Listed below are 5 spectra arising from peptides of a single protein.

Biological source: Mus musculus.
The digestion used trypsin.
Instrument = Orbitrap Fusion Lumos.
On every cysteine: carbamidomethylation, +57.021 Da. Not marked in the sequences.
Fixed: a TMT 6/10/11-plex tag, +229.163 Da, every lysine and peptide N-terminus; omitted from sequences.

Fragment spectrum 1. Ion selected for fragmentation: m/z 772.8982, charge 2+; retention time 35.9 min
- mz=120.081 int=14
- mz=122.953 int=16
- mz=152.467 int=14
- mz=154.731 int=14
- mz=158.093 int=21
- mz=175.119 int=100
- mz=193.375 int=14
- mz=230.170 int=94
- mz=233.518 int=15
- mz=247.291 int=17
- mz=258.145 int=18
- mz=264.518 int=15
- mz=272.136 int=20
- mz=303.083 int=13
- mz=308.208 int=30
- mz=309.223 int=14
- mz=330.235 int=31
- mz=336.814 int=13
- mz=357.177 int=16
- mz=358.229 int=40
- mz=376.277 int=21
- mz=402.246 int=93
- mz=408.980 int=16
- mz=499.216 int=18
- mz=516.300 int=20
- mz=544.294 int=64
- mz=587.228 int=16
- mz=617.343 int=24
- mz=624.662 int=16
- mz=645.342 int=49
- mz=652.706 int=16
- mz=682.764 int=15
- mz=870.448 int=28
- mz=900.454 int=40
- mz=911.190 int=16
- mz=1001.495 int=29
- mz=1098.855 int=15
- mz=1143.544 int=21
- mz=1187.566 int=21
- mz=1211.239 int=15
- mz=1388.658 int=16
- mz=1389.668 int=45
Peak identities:
mz,ion
175.12,y1 +R
402.25,y3 +LN
900.45,y9
1001.50,y10 +T
1187.57,y12 +GE
358.23,b1 +Q
544.29,b3 +GE
645.34,b4 +T
870.45,b7 +PGA
1143.54,b10 +ASD
158.09,y1-17
272.14,y2-17
330.24,a1
516.30,a3
617.34,a4
499.22,internal-PGAASD
230.17,whole tag
Likeliest peptide: QGETPGAASDLNR 99%

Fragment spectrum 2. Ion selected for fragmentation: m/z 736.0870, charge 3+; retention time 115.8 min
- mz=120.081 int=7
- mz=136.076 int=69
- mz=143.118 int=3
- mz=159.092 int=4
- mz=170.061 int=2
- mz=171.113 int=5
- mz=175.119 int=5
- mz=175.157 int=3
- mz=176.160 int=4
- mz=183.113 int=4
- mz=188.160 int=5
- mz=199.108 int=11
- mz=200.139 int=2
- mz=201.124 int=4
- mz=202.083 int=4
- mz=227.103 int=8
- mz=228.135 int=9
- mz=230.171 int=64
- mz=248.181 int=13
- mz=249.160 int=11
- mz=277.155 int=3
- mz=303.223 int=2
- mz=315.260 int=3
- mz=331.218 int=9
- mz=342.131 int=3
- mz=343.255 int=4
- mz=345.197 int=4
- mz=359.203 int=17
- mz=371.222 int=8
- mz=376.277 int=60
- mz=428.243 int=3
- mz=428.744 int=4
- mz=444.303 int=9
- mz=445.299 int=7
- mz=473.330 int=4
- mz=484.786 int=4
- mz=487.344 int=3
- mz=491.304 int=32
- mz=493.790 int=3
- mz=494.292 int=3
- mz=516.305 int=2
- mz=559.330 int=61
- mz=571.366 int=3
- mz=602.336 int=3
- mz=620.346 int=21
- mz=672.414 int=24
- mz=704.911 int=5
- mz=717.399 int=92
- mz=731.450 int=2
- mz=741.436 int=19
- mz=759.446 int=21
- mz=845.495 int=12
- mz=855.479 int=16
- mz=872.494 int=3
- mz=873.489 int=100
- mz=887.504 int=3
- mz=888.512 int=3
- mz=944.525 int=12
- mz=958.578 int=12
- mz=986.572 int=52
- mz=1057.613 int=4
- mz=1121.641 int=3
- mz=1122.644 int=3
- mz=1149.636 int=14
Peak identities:
mz,ion
376.28,y1 +K
491.30,y2 +D
620.35,y3 +E
717.40,y4 +P
359.20,y4^2
887.50,y6 +GL
944.53,y7 +G
1057.61,y8 +I
331.22,b1 +T
444.30,b2 +I
559.33,b3 +D
672.41,b4 +I
759.45,b5 +S
873.49,b6 +N
986.57,b7 +L
1149.64,b8 +Y
602.34,y3-18
741.44,b5-18
855.48,b6-18
303.22,a1
731.45,a5
845.50,a6
958.58,a7
1121.64,a8
143.12,internal-IG-28
171.11,internal-IG
183.11,internal-IS-18
199.11,internal-PE-28
200.14,internal-NL-28
201.12,internal-IS
202.08,internal-SN
227.10,internal-PE
228.14,internal-NL
249.16,internal-LY-28
277.16,internal-LY
342.13,internal-PED
136.08,immonium Y
230.17,whole tag
888.51,y6 iso1
1122.64,a8 iso1
Likeliest peptide: TIDISNLYIGGLPEDK 99%

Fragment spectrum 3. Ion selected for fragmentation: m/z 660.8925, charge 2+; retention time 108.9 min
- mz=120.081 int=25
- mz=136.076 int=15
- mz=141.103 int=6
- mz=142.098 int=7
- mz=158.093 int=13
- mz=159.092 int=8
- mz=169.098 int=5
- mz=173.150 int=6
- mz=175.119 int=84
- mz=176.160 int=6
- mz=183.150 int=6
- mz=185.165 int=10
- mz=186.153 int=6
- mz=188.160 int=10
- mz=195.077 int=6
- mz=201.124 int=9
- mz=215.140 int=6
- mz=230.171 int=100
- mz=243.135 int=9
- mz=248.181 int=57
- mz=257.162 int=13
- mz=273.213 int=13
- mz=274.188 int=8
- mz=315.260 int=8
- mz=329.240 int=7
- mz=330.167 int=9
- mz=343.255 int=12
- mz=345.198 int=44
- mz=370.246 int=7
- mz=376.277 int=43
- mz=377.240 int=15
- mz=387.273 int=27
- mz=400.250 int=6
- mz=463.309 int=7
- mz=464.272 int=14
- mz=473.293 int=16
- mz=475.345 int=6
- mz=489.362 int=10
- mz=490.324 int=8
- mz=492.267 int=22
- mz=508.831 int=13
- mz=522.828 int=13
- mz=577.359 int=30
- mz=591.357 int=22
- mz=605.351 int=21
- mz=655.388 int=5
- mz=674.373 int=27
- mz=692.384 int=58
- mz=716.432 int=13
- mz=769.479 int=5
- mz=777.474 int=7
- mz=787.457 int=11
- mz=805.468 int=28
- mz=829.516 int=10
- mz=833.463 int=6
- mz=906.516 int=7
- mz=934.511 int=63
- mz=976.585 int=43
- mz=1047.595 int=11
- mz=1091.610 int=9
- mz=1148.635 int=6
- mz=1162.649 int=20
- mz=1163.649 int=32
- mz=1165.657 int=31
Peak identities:
mz,ion
175.12,y1 +R
274.19,y2 +V
387.27,y3 +L
716.43,y6 +SIE
829.52,y7 +L
976.59,y8 +F
345.20,b1 +D
492.27,b2 +F
605.35,b3 +L
692.38,b4 +S
805.47,b5 +I
934.51,b6 +E
1047.60,b7 +L
158.09,y1-17
257.16,y2-17
370.25,y3-17
674.37,b4-18
787.46,b5-18
464.27,a2
577.36,a3
777.47,a5
906.52,a6
201.12,internal-LS
215.14,internal-IE-28
243.14,internal-IE
330.17,internal-SIE
120.08,immonium F
230.17,whole tag
Likeliest peptide: DFLSIELVR 99%

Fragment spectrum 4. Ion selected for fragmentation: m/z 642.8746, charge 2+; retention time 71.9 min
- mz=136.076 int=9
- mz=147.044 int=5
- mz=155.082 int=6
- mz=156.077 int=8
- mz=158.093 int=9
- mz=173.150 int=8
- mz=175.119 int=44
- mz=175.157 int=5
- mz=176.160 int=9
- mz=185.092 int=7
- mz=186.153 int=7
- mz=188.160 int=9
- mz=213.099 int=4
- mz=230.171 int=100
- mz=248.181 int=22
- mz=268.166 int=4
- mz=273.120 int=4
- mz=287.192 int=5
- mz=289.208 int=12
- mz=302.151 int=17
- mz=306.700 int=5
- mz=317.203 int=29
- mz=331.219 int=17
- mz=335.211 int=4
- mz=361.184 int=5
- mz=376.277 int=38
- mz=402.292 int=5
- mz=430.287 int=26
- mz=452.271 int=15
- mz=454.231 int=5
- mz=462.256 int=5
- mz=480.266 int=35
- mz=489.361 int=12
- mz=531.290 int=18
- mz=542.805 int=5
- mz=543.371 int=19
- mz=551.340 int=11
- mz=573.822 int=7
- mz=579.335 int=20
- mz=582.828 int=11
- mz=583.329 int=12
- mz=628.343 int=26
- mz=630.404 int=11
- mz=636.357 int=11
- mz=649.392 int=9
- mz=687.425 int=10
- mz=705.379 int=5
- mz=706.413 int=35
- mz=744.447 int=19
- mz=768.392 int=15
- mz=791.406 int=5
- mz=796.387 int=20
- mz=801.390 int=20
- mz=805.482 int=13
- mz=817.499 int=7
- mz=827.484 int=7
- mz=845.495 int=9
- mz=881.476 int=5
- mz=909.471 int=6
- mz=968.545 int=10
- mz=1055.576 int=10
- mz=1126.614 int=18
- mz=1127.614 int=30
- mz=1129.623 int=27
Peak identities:
mz,ion
376.28,y1 +K
489.36,y2 +I
649.39,y3 +C
706.41,y4 +G
805.48,y5 +V
968.55,y6 +Y
317.20,b1 +S
480.27,b2 +Y
579.34,b3 +V
636.36,b4 +G
796.39,b5 +C
909.47,b6 +I
462.26,b2-18
289.21,a1
452.27,a2
551.34,a3
768.39,a5
881.48,a6
136.08,immonium Y
230.17,whole tag
Likeliest peptide: SYVGCIK 99%

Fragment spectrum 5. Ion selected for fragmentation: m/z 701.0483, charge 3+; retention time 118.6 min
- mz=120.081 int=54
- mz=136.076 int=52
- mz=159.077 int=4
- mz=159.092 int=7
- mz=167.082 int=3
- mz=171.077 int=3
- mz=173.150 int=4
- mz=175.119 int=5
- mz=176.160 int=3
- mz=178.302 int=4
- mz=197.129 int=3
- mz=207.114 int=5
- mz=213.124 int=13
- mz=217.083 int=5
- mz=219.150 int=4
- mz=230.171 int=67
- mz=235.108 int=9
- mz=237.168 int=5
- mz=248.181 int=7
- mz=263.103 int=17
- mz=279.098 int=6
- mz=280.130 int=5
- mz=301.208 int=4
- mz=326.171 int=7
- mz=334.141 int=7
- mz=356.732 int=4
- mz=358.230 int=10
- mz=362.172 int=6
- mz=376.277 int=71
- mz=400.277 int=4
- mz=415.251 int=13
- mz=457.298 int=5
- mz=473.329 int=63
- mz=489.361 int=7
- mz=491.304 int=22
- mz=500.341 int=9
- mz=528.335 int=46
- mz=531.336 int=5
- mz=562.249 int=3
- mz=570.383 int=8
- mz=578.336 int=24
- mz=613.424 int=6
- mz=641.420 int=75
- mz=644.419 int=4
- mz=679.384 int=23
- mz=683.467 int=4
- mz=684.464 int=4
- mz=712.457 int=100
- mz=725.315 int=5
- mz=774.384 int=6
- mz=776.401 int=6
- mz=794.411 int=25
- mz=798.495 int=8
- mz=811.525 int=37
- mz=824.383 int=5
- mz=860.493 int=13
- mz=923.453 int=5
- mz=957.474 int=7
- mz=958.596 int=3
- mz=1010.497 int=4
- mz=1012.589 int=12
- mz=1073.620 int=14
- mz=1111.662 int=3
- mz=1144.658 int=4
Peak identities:
mz,ion
376.28,y1 +K
491.30,y2 +D
578.34,y3 +S
679.38,y4 +T
794.41,y5 +D
957.47,y6 +Y
358.23,b1 +Q
415.25,b2 +G
528.34,b3 +L
641.42,b4 +L
712.46,b5 +A
811.53,b6 +V
958.60,b7 +F
1073.62,b8 +D
1144.66,b9 +A
776.40,y5-18
1010.50,y7-18
500.34,a3
613.42,a4
684.46,a5
207.11,internal-AY-28
217.08,internal-DT
235.11,internal-AY
263.10,internal-FD
279.10,internal-YD
334.14,internal-FDA
362.17,internal-VFD
120.08,immonium F
136.08,immonium Y
230.17,whole tag
Likeliest peptide: QGLLAVFDAYDTSDK 99%

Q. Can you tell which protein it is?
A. Laminin subunit alpha-1 (Lama1, P19137).